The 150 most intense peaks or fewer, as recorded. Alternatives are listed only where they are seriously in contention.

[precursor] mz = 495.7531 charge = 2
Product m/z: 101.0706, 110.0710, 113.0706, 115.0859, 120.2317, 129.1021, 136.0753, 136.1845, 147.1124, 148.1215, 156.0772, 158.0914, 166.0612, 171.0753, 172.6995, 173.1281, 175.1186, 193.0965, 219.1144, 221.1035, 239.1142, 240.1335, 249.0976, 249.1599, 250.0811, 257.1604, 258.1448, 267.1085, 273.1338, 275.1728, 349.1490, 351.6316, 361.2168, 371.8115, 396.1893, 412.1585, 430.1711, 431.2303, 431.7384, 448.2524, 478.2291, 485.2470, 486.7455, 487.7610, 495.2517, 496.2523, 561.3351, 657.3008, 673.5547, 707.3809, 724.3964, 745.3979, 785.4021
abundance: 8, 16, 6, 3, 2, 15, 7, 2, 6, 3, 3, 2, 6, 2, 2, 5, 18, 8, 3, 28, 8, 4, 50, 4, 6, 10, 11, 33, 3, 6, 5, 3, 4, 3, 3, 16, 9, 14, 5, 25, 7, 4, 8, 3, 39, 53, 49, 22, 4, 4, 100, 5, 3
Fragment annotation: 175.1186 y1 +R | 361.2168 y3 +SV | 448.2524 y4 +S | 561.3351 y5 +L | 724.3964 y6 +Y | 431.2303 y7++ +H | 267.1085 b2 +EH | 430.1711 b3 +Y | 158.0914 y1-NH3 | 257.1604 y2-NH3 | 249.0976 b2-H2O | 412.1585 b3-H2O | 239.1142 a2 | 486.7455 p-H2O++ | 110.0710 immonium H | 136.0753 immonium Y
Putative IDs:
- EHYLSSVR - 0.99
Modifications: none; Error: -1.4 ppm; Bonds covered: 6 of 7; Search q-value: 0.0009; Measured neutral mass: 989.492 Da

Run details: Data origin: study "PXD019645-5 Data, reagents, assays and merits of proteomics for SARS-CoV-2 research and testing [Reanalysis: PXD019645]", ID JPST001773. Proteins were cut into peptides with trypsin. Instrument | Orbitrap Fusion Lumos.